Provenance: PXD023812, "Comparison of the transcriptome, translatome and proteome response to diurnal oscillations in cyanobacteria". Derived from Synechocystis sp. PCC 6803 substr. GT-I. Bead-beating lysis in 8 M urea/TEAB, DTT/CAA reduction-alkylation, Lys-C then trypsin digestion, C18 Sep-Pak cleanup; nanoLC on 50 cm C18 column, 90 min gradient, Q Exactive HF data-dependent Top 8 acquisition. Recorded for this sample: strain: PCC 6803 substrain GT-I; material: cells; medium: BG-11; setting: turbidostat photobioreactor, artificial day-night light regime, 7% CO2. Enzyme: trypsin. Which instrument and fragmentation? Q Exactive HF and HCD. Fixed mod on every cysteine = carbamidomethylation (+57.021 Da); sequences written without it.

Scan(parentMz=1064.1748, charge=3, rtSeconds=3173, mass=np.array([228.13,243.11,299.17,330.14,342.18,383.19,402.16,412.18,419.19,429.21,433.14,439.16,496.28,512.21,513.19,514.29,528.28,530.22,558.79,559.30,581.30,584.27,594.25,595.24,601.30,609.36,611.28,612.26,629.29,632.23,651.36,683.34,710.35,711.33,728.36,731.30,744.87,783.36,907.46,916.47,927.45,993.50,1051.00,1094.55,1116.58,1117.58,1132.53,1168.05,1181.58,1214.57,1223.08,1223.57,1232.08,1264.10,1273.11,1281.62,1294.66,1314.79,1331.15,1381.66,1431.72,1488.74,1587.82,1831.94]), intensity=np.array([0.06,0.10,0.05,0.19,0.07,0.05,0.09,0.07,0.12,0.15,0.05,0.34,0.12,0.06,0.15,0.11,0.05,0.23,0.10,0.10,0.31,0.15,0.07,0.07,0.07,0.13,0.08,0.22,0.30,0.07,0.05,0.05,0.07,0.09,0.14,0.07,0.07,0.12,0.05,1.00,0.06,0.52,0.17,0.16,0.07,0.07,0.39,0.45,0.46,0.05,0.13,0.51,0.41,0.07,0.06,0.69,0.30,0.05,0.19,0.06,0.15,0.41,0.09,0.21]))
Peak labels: 581.30 = y5, 783.36 = y7 +SD, 993.50 = y9 +PI, 1094.55 = y10 +T, 1181.58 = y11 +S, 1294.66 = y12 +L, 1431.72 = y13 +H, 1488.74 = y14 +G, 744.87 = y14++, 1587.82 = y15 +V, 1831.94 = y17 +PF, 916.47 = y17++, 1051.00 = y20++ +N(-nh3)GD, 1132.53 = y21++ +Y, 1168.05 = y22++ +A, 1232.08 = y23++ +Q, 1281.62 = y24++ +V, 1331.15 = y25++ +V, 402.16 = b4, 530.22 = b5 +Q, 629.29 = b6 +V, 728.36 = b7 +V, 927.45 = b9 +QA, 907.46 = y17-H2O++, 1223.08 = y23-H2O++, 1223.57 = y23-NH3++, 1273.11 = y24-NH3++, 512.21 = b5-H2O, 513.19 = b5-NH3, 611.28 = b6-H2O, 612.26 = b6-NH3, 710.35 = b7-H2O, 711.33 = b7-NH3, 601.30 = a6, 228.13 = internal-QV, 243.11 = internal-NQ, 299.17 = internal-VQA, 330.14 = internal-SNQ, 342.18 = internal-NQV, 429.21 = internal-SNQV, 433.14 = internal-YN(-nh3)GD, 651.36 = internal-PFVGHL
Best candidate: AESNQVVQAYN(-nh3)GDPFVGHLSTPISDSAFTR
ID confidence: 0.70
Alternative assignments: other (0.30)
Precursor neutral mass: 3189.503 Da